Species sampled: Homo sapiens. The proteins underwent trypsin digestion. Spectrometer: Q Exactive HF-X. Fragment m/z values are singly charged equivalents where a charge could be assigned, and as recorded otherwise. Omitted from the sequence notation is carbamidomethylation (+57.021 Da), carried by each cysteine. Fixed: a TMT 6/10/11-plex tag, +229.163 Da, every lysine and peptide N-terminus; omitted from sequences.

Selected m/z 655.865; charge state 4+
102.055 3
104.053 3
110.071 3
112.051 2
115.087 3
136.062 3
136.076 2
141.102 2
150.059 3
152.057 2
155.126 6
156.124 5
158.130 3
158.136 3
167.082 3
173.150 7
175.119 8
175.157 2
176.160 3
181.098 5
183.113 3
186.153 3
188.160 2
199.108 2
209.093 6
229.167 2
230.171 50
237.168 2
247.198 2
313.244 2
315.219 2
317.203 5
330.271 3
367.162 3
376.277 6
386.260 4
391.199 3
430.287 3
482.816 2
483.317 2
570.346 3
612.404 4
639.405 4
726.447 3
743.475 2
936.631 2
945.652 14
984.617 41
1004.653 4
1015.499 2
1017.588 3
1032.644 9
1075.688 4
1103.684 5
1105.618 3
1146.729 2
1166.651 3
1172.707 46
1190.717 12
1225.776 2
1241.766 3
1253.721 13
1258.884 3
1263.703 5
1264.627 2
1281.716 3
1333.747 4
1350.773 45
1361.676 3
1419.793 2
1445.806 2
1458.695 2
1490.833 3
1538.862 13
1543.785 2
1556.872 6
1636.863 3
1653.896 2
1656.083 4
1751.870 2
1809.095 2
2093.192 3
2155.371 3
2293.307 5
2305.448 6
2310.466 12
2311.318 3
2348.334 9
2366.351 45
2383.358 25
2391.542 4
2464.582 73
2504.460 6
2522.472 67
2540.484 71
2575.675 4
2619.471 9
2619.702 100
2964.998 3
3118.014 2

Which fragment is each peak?
175.119: y1; 230.171: cleaved tag; 315.219: y3²⁺; 317.203: b1; 367.162: int. PPGD; 430.287: b2; 570.346: b4-H2O; 612.404: y3-NH3; 726.447: y4-NH3; 743.475: y4; 984.617: y6; 1004.653: a6; 1032.644: b6; 1075.688: a7; 1103.684: b7; 1172.707: b8-H3PO4; 1253.721: y9; 1333.747: y10-NH3; 1350.773: y10; 1419.793: y11-H3PO4; 1490.833: y12-H3PO4; 1538.862: b12-H3PO4; 2093.192: y16-H3PO4

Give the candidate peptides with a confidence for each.
  SISASKAS[Phospho]PPGDLQNPKR, 0.99

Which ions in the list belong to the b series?
b1, b2, b6 and b7.